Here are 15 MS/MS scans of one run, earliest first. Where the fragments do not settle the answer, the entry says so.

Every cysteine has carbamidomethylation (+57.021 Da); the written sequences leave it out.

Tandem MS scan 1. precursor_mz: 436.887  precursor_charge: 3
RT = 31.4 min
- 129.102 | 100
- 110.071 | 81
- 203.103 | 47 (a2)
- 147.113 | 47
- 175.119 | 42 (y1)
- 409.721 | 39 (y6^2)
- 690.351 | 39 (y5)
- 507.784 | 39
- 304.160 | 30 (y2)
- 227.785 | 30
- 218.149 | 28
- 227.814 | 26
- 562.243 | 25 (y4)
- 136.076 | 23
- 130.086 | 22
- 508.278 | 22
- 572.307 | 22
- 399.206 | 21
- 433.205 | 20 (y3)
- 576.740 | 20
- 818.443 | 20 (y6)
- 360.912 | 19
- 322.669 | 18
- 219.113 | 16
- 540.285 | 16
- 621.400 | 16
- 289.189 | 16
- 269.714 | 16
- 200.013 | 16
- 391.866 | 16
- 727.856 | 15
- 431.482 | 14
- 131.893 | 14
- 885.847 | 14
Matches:
- TEM(ox)IKKEEER (prob. 99%)
Modified residues: oxidation on M3

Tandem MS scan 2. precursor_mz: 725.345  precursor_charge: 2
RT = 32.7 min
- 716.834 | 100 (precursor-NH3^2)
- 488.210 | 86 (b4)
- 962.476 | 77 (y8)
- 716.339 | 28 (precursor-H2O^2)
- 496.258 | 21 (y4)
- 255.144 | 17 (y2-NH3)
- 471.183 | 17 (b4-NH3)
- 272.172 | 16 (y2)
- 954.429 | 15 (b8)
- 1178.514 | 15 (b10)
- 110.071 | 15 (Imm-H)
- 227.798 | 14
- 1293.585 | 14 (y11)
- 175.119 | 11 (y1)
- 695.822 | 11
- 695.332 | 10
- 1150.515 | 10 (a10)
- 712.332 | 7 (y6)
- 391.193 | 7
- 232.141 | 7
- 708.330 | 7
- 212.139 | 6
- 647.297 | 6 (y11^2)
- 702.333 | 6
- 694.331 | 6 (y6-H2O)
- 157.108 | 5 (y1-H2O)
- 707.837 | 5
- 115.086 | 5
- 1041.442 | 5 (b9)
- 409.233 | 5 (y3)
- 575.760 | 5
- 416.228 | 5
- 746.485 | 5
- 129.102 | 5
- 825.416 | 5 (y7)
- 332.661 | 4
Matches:
- RSEDHLSESHPR (prob. 99%)
Modified residues: none

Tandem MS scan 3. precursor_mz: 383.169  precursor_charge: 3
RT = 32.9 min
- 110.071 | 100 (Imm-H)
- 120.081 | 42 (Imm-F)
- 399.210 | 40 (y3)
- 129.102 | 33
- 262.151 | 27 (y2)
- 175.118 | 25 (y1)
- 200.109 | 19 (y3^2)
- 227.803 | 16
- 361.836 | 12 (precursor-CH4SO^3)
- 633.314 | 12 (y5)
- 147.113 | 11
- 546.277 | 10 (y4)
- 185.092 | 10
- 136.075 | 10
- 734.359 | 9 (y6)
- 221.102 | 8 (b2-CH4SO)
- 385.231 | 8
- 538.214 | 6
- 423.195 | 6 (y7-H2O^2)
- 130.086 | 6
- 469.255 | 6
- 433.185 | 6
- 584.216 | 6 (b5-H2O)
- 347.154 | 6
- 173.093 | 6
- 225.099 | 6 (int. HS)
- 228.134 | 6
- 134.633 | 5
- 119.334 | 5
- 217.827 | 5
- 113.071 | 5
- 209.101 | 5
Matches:
- HM(ox)ETSFHSR (prob. 99%)
Modified residues: oxidation on M2

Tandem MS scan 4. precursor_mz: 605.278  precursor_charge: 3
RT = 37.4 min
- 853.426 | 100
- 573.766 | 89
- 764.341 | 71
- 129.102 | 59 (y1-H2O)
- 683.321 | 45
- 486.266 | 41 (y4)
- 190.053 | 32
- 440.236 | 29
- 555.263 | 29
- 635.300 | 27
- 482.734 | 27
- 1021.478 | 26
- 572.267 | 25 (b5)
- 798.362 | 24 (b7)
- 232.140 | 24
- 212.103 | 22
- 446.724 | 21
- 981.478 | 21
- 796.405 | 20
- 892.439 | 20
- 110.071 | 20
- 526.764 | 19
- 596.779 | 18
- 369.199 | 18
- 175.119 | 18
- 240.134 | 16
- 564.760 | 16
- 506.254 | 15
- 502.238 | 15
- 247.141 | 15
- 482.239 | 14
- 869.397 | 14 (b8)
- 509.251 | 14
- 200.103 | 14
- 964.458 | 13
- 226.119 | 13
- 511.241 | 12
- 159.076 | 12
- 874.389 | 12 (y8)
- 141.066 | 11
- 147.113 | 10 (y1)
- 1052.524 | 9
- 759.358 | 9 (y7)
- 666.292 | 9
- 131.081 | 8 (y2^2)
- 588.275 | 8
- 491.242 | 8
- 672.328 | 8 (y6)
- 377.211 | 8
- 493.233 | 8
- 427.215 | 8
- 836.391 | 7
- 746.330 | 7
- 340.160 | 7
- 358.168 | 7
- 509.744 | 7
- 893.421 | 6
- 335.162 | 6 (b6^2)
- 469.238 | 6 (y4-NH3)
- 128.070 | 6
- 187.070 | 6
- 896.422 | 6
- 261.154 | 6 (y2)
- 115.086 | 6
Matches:
- KAEQDPEAADSGEPQNK (prob. 90%)
Modified residues: none
Likely also present: GTAQGLQDAHGR, charge 2, m/z 605.80; its peaks: b2 159.076, y1 175.119, y2 232.140, b4 358.168, y3 369.199, y4 440.236, y5 555.263, y6 683.321, y7 796.405, y8 853.426, y9 981.478, y10 1052.524

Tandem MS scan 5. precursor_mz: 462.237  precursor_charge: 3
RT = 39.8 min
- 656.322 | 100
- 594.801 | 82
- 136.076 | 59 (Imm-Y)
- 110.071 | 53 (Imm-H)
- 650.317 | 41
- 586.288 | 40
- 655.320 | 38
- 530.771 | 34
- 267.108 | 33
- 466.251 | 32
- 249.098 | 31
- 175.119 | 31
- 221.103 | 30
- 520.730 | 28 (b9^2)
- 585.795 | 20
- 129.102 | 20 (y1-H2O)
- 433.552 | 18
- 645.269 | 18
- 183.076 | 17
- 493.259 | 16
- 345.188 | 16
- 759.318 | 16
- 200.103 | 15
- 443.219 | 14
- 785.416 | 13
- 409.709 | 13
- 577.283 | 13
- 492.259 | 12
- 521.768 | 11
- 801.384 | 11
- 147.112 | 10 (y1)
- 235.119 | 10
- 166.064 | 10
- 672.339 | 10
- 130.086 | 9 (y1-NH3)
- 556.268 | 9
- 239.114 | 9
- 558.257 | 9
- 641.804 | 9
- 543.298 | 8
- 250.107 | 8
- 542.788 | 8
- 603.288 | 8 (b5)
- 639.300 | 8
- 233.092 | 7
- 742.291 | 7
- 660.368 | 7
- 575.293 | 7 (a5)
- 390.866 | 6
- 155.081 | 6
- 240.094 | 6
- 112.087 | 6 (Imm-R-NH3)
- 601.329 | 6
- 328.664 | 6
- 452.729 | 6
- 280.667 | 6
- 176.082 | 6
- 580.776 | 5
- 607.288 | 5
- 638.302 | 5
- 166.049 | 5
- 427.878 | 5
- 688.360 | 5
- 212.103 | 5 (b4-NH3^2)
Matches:
- REPGYHENGVVK (prob. 90%)
Modified residues: none

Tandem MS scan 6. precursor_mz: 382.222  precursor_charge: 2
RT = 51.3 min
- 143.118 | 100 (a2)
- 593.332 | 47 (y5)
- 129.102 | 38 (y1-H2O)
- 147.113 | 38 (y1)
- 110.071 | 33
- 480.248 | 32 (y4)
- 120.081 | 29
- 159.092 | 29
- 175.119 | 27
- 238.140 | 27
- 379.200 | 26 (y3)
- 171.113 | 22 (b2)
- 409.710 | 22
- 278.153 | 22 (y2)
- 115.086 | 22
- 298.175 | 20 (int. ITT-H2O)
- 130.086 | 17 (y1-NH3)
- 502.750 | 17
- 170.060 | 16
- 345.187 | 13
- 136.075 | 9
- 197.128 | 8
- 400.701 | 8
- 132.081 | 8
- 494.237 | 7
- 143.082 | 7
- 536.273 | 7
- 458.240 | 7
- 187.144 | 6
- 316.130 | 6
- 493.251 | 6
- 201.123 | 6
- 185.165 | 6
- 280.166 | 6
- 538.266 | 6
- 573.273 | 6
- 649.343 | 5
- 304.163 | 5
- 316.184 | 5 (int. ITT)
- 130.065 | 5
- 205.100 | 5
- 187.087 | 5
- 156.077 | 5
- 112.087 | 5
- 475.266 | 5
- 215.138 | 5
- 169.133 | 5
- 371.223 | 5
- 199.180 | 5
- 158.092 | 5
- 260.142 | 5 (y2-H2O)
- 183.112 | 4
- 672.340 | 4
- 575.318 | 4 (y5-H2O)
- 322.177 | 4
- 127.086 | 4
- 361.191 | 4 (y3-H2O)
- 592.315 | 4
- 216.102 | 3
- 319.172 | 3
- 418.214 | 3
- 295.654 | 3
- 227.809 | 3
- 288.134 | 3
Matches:
- AVITTMK (prob. 99%)
Modified residues: none

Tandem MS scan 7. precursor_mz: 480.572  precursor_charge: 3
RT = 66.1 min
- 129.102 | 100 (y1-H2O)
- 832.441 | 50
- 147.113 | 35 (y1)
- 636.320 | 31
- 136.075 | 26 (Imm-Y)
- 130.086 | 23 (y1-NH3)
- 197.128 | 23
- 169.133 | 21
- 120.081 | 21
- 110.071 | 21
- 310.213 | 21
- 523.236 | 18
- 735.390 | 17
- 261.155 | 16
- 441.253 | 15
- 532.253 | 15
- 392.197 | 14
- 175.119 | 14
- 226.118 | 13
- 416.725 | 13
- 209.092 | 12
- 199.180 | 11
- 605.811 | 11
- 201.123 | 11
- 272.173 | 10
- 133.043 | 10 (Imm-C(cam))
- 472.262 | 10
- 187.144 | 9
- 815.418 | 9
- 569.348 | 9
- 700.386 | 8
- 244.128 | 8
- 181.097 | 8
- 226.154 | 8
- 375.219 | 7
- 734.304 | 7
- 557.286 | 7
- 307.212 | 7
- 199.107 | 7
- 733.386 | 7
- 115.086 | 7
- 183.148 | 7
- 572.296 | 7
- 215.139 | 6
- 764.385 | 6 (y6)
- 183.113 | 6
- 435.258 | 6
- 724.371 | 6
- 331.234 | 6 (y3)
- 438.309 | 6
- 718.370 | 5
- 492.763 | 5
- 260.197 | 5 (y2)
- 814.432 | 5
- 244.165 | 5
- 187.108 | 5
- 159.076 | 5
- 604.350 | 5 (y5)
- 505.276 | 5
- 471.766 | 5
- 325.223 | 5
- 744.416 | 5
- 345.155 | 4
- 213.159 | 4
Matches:
- YKAPTDCCLALK (prob. 90%)
Modified residues: only the fixed ones

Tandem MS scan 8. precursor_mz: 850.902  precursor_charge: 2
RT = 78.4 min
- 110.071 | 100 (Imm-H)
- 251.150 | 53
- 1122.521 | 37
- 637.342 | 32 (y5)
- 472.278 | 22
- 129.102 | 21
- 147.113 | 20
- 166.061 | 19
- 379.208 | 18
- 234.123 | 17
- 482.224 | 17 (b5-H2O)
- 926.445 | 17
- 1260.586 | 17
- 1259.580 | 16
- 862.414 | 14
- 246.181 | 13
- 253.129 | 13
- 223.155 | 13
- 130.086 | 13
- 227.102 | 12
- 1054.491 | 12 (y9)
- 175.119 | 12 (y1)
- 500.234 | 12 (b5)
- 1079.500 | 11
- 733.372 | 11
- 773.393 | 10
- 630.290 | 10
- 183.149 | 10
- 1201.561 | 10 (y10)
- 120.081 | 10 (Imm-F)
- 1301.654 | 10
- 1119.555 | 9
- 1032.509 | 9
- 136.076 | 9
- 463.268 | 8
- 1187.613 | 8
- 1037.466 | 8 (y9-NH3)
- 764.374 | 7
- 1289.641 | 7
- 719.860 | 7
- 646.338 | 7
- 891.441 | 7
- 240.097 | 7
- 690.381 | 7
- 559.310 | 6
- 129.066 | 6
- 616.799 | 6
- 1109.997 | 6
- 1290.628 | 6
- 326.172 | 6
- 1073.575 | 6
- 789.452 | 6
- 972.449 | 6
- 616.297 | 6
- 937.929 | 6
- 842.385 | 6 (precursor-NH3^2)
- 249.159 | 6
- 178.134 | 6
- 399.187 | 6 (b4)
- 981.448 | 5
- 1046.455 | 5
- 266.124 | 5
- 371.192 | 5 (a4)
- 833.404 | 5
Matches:
- (pyro)-QSSLTFQSSDPEHVR (prob. 90%)
Modified residues: cyclisation to pyroglutamate on the N-terminus

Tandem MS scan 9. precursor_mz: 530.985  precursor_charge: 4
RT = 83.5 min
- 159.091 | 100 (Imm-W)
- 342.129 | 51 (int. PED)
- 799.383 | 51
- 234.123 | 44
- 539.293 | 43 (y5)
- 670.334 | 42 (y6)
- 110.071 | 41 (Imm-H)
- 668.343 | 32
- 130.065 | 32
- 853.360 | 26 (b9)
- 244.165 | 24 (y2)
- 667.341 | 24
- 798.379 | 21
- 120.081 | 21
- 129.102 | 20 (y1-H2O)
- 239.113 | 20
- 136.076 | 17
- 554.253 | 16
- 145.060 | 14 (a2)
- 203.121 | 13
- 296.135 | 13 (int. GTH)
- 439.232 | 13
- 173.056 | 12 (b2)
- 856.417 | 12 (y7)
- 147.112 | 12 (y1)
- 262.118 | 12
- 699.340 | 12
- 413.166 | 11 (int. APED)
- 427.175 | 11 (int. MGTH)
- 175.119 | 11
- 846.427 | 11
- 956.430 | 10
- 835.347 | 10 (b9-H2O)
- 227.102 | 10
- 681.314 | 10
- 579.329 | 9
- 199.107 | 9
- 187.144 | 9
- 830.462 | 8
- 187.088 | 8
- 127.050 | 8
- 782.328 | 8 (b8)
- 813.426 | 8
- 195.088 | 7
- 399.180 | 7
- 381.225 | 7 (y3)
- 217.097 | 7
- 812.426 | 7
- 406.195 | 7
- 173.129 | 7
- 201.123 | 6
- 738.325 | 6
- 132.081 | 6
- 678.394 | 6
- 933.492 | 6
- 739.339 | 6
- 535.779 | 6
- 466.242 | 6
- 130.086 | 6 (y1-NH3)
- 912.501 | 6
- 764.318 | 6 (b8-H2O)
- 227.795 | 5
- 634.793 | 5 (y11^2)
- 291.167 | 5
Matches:
- DGGGAHTWAPEDAWMGTHPK (prob. 90%)
Modified residues: none
Likely also present: NFMIDTYR, charge 2, m/z 530.25; its peaks: y1 175.119, b2 262.118, y3 439.232, y4 554.253, y5 667.341, y6 798.379

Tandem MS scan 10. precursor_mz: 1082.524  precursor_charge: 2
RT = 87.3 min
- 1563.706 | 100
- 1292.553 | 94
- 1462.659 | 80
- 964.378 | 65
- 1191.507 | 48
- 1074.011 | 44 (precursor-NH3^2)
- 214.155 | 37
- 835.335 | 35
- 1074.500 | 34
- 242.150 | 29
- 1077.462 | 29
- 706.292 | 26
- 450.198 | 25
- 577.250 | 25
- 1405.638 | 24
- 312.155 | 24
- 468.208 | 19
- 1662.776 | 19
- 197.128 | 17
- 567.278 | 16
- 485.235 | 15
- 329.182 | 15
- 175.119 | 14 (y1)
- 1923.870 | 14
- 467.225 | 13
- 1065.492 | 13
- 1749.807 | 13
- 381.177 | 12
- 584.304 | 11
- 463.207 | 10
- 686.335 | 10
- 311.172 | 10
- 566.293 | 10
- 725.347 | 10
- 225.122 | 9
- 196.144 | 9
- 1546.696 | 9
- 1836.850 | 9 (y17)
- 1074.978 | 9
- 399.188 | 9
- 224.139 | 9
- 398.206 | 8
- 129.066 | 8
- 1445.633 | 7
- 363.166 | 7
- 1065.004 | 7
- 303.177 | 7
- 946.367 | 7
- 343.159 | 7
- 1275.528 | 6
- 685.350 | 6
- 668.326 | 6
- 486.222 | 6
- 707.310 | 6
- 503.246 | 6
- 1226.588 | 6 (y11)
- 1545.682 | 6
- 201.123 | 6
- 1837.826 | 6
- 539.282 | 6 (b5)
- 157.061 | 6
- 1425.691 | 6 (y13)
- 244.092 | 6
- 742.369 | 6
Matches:
- VIDNPAEAQSAALEEGHAWR (prob. 75%)

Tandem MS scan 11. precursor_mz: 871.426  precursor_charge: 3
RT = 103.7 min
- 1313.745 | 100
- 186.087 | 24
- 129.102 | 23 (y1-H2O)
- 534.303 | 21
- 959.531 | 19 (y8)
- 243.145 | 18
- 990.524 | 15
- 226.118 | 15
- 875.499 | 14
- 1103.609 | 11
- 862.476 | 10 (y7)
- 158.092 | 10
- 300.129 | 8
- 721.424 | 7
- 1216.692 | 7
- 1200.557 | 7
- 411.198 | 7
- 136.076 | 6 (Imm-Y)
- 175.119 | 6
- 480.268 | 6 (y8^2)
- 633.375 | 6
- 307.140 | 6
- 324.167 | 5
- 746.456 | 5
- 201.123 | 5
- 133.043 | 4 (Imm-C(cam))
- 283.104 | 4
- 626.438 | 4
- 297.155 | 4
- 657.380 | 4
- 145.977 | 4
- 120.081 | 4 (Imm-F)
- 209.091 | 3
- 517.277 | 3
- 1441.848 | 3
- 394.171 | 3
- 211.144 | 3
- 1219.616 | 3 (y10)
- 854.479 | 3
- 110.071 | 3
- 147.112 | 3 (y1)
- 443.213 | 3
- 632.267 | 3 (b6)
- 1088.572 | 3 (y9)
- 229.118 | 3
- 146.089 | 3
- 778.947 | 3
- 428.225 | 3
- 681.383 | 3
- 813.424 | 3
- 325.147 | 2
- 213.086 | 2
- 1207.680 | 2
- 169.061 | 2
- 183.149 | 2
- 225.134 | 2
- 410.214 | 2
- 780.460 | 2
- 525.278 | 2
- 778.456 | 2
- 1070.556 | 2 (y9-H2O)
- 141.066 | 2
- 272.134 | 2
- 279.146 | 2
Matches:
- LGCSDVINYSGNLMEPPFQSQKK (prob. 90%)
Modified residues: only the fixed ones

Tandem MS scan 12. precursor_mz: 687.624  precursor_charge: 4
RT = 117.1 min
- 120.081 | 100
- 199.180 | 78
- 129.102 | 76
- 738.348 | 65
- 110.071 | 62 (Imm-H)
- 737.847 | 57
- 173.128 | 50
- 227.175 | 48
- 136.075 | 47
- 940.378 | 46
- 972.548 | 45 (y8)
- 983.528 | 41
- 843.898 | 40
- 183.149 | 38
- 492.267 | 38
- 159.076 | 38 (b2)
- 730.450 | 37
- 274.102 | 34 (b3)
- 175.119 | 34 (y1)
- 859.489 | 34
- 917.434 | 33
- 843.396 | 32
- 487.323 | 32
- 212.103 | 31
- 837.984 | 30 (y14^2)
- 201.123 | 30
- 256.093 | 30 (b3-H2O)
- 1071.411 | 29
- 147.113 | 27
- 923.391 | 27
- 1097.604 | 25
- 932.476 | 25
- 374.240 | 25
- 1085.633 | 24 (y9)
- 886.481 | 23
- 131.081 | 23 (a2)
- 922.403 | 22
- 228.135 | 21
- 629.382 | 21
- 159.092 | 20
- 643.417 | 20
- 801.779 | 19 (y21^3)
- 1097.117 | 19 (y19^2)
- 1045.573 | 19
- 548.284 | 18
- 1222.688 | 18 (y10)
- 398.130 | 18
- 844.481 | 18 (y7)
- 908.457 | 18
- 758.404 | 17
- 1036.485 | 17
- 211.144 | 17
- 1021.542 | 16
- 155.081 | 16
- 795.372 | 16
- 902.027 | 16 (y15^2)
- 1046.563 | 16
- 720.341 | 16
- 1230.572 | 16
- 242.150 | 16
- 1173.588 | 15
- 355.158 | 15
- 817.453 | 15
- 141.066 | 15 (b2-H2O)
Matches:
- ASDAPLSTAMKPELLHIQSQVELLR (prob. 90%)
Modified residues: none

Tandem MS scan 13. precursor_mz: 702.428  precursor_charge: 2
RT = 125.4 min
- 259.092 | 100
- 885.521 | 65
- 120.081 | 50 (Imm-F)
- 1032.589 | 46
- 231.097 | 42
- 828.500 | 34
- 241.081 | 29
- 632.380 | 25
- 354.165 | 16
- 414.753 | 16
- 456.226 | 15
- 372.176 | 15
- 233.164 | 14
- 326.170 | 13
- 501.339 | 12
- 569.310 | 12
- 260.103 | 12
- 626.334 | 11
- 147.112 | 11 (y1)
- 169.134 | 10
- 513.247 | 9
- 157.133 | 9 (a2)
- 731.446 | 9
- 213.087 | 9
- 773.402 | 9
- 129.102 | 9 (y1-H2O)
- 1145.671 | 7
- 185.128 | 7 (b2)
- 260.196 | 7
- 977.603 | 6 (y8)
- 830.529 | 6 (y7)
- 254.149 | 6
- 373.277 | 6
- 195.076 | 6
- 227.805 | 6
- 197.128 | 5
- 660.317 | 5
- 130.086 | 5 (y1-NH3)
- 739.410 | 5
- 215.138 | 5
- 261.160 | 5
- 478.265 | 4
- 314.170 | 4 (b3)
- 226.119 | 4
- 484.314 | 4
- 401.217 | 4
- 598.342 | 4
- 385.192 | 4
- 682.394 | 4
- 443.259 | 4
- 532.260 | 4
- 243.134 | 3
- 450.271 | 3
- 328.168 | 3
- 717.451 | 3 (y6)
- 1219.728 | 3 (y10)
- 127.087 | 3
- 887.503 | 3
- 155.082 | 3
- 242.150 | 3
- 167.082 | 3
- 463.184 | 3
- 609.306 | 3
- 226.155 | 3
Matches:
- ALELFLESLLKK (prob. 90%)
Modified residues: none

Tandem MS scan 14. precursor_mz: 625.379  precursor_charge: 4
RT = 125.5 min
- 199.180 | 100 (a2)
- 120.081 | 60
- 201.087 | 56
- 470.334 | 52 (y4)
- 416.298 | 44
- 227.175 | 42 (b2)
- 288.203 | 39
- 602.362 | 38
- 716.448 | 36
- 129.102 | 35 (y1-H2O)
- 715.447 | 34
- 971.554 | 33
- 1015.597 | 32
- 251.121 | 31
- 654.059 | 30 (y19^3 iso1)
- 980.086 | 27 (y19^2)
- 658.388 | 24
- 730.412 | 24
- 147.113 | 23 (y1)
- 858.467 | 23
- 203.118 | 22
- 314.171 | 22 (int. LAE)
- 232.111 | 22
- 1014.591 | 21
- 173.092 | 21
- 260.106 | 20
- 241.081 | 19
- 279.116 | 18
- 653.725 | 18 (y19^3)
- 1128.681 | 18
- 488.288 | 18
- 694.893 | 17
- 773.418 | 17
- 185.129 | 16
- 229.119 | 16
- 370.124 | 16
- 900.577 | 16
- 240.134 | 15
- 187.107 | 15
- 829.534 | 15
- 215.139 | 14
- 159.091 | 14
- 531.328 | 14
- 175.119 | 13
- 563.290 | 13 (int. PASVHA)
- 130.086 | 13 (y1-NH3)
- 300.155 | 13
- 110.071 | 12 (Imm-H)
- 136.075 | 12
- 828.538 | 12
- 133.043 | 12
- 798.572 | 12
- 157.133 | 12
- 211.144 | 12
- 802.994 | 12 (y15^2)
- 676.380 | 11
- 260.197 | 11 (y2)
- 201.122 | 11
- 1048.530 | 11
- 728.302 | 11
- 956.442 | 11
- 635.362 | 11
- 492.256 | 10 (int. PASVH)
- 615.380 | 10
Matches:
- LLAELPASVHALTGVDLSKIPLIK (prob. 90%)
Modified residues: none
Likely also present: QEEVCVIDALLADIRK, charge 3, m/z 624.67; its peaks: y3 416.298, y5 602.362, y6 715.447, y9 1014.591

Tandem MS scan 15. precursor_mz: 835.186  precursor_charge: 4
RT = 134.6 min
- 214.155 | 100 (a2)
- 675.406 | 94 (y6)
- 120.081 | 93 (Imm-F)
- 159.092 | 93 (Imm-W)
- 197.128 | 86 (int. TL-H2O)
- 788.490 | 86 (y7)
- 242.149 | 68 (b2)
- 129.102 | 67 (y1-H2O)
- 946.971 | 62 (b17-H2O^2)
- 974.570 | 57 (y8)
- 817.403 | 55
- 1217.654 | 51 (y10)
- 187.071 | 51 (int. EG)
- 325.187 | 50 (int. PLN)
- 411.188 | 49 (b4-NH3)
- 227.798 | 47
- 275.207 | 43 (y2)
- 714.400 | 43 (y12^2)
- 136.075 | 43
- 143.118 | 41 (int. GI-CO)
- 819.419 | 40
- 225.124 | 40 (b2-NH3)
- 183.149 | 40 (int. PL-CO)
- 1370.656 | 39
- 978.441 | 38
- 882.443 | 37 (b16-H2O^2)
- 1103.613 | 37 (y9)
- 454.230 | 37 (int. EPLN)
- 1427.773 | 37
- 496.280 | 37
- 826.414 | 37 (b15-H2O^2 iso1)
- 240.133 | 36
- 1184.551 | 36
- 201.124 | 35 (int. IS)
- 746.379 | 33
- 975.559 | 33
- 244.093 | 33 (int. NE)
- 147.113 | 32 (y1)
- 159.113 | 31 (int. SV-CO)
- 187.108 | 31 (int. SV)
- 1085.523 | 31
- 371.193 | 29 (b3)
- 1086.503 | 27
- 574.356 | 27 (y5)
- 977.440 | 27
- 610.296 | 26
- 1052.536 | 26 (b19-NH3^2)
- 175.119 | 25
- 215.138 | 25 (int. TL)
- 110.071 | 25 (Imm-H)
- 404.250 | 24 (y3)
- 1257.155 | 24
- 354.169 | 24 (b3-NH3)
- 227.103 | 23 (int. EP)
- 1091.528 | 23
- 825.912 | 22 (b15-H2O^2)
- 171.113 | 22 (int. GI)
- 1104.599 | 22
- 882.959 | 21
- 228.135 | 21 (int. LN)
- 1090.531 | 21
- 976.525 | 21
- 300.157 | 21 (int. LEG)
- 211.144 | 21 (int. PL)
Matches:
- QLEGISVVAQEFHETLEPLNEWLTAVEKK (prob. 90%)
Modified residues: none

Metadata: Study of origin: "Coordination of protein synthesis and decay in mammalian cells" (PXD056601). The origin of the sample is Mus musculus. Digestion of the proteins employed trypsin. Measured on Orbitrap Exploris 480 (HCD).